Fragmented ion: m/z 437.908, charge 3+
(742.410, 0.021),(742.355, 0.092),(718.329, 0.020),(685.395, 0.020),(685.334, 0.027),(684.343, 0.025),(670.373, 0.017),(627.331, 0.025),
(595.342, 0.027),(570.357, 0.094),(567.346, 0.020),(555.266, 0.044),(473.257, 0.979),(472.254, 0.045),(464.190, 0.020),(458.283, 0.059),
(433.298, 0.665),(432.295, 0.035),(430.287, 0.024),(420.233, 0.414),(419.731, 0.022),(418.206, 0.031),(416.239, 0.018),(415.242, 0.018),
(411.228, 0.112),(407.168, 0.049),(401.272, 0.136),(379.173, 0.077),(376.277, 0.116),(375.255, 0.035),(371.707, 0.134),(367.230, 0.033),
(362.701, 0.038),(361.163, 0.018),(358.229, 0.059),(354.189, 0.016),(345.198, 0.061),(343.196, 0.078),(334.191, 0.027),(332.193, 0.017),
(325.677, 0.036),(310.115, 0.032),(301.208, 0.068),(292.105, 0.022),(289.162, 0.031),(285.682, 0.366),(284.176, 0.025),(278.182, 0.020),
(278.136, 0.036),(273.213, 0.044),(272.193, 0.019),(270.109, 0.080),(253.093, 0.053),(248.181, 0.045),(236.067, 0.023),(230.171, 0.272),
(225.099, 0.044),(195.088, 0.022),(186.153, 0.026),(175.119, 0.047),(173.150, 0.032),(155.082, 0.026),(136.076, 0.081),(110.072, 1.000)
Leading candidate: (+229.16)-AGDPGDHGK(+229.16) [99%]
Calculated monoisotopic mass: 1310.6985 Da | Share of listed intensity explained: 79% | Neutral mass: 1310.702 Da
Ion assignments: Imm-H (110.072); b3 (473.257); y2 (433.298); y6(2+) (420.233); y3(2+) (285.682); tag ion (230.171); y5(2+) (371.707); y1 (376.277); y6-H2O(2+) (411.228); y3 (570.357); b6 (742.355); int(GDP) (270.109); y4(2+) (343.196); b1 (301.208); b2 (358.229); int(DH) (253.093); int(PGDH) (407.168); a1 (273.213); int(DH-CO) (225.099); y5-H2O(2+) (362.701); int(GDH) (310.115); y4-H2O(2+) (334.191); int(PG) (155.082); b5 (627.331); int(HG) (195.088); y5 (742.410); int(PGDHG) (464.190)

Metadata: Protease used: trypsin. Note that the data were acquired on Q Exactive with HCD fragmentation.